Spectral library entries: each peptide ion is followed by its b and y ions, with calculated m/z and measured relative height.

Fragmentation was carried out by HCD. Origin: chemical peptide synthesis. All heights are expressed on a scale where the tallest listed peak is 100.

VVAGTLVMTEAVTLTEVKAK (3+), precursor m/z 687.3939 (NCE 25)
147.113 4 y1
199.144 29 b2
218.150 3 y2
270.181 5 b3
327.203 1 b4
346.245 2 y3
445.313 1 y4
530.324 1 y10++
541.334 2 b6
645.369 2 y12++
675.404 3 y6
710.889 5 y13++
760.424 10 y14++
788.488 2 y7
816.966 9 y15++
867.490 5 y16++
889.535 6 y8
896.000 19 y17++
931.519 100 y18++
981.053 8 y19++
988.604 3 y9
1059.641 2 y10
1188.683 2 y11
1289.731 5 y12
1420.772 5 y13
1519.840 2 y14

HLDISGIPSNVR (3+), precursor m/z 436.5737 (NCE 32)
175.119 7 y1
240.134 1 b4++
251.150 15 b2
274.187 2 y2
283.650 1 b5++
286.661 40 y5++
366.177 13 b3
388.230 7 y3
415.230 1 y8++
475.262 39 y4
479.261 7 b4
566.293 2 b5
567.301 1 b11++
572.315 100 y5
623.315 40 b6
685.399 1 y6
736.399 3 b7
742.421 1 y7

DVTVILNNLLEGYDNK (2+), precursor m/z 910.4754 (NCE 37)
147.113 11 y1
215.103 73 b2
261.156 55 y2
316.150 100 b3
376.183 31 y3
415.219 55 b4
528.303 16 b5
539.246 17 y4
596.267 68 y5
725.310 41 y6
838.394 35 y7
1179.564 13 y10
1292.648 17 y11
1405.732 12 y12

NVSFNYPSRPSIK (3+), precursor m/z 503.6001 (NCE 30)
147.113 12 y1
214.119 24 b2
260.197 1 y2
301.151 2 b3
392.737 20 y7++
444.282 8 y4
474.269 15 y8++
531.291 25 y9++
600.383 1 y5
604.825 25 y10++
648.341 87 y11++
687.415 6 y6
697.875 5 y12++
784.468 100 y7
947.531 22 y8
1061.574 17 y9

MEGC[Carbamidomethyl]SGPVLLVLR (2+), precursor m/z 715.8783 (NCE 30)
175.119 14 y1
261.090 42 b2
288.203 20 y2
318.112 21 b3
387.271 21 y3
405.284 5 y7++
478.142 7 b4
500.355 31 y4
557.326 4 y10++
613.440 29 y5
650.358 2 y12++
712.508 5 y6
809.561 72 y7
866.582 82 y8
953.614 100 y9
1113.645 15 y10
1143.554 1 b11
1170.666 87 y11
1299.709 7 y12

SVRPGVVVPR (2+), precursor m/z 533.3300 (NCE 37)
175.119 29 y1
187.108 18 b2
272.172 19 y2
343.209 34 b3
362.229 12 y7++
371.240 6 y3
440.280 5 y8++
470.309 12 y4
569.377 6 y5
596.352 17 b6
626.398 13 y6
695.420 31 b7
723.451 100 y7
794.488 31 b8
891.541 5 b9

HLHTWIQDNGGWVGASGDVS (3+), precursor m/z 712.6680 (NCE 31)
106.050 26 y1
205.118 23 y2
251.150 13 b2
338.172 10 b5++
516.257 10 b8++
592.257 8 y7
601.789 11 b10++
630.299 61 b11++
675.336 15 b5
723.339 100 b12++
772.873 41 b13++
788.420 34 b6
801.384 55 b14++
836.903 24 b15++
880.419 13 b16++
966.443 29 b18++
1031.506 14 b8
1259.592 31 b11
1445.671 26 b12
1544.739 16 b13

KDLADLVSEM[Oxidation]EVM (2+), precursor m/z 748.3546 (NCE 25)
150.058 18 y1
244.129 3 b2
249.127 27 y2
357.213 5 b3
378.169 3 y3
428.250 12 b4
486.256 2 b9++
525.205 7 y4
543.277 17 b5
559.774 24 b10++
624.295 87 b11++
654.247 3 y5
656.361 26 b6
673.829 28 b12++
741.279 15 y6
755.430 100 b7
840.348 5 y7
842.462 11 b8
971.504 16 b9
1068.459 1 y9
1118.540 12 b10
1139.496 1 y10
1247.582 38 b11
1346.651 5 b12

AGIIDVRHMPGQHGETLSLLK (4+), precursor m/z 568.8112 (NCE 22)
129.066 6 b2
147.113 4 y1
187.144 2 y3++
242.150 12 b3
260.197 1 y2
355.234 2 b4
383.206 4 b11+++
427.238 2 y12+++
431.748 7 b8++
470.261 4 b5
470.919 3 y13+++
471.579 4 b13+++
497.269 19 b9++
533.600 2 b15+++
568.638 100 y15+++
601.661 21 y16+++
638.335 2 b12++
640.004 27 y17+++
640.354 58 y12++
677.698 52 y18+++
705.874 2 y13++
706.864 3 b13++
715.393 19 y19+++
734.400 23 y20+++
862.489 3 b8

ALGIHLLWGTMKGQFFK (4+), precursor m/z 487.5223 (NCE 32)
147.113 60 y1
185.128 51 b2
522.271 26 y9++
531.618 100 y13+++
588.320 45 y15+++
615.310 36 y10++
626.330 43 y5
671.852 36 y11++
728.394 26 y12++
754.425 35 y6
796.924 33 y13++
1043.534 23 y9

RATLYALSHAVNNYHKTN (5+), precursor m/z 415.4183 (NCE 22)
133.061 6 y1
228.146 10 b2
234.108 2 y2
250.135 4 y4++
329.193 52 b3
362.201 4 b10+++
362.203 4 y3
395.224 5 b11+++
395.235 5 b7++
399.863 9 y10+++
428.874 13 y11+++
442.277 71 b4
445.709 2 y7++
466.569 27 y12+++
490.248 100 y13+++
495.244 3 y8++
499.262 12 y4
507.280 24 b9++
530.762 7 y9++
544.602 58 y14+++
599.292 10 y10++
605.341 7 b5
642.808 17 y11++
699.350 11 y12++
734.868 6 y13++

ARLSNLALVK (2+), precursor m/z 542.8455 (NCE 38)
147.113 51 y1
228.146 3 b2
246.181 28 y2
271.656 2 b5++
328.198 11 b6++
359.265 5 y3
363.716 6 b7++
428.262 2 b4
430.302 2 y4
542.305 28 b5
655.389 42 b6
657.429 3 y6
726.426 100 b7
744.461 2 y7
839.510 71 b8
857.545 3 y8
938.578 12 b9

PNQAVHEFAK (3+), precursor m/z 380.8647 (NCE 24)
147.113 34 y1
212.103 23 b2
218.150 12 y2
316.164 36 y5++
324.167 49 b6++
340.162 15 b3
365.218 21 y3
365.698 9 y6++
388.688 49 b7++
401.216 6 y7++
411.199 33 b4
462.222 36 b8++
465.246 19 y8++
494.261 38 y4
497.741 10 b9++
510.267 19 b5
522.267 100 y9++
631.320 40 y5
647.326 8 b6
730.388 15 y6
801.425 39 y7